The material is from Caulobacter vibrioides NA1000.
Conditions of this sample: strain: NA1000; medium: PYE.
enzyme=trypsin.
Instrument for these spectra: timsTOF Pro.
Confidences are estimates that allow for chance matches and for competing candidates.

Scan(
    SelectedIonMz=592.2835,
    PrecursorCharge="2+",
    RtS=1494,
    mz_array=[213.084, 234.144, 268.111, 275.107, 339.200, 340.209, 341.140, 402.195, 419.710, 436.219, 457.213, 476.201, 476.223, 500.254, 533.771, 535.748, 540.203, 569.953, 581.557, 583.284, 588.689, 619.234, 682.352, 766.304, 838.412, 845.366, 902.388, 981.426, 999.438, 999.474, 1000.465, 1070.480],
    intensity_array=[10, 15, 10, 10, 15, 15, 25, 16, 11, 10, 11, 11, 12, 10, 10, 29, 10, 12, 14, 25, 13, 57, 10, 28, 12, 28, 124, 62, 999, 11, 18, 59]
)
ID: LAPGGEYDFSK [99%]
Modified residues: none
Calculated monoisotopic mass: 1182.5557 Da
Precursor error: -2.7 ppm
Cleavages seen: 5 of 10
Taxon: Caulobacter vibrioides
Measured neutral mass: 1182.552 Da
Cleavage: one end was not made by the enzyme
Annotation:
- y2+, 234.144
- y7+, 845.366
- y8+, 902.388
- y9+, 999.438
- y10+, 1070.480
- y10++, 535.748
- b4+, 339.200
- y9-H2O+, 981.426
- p-H2O++, 583.284
- internal-PGGEYD, 619.234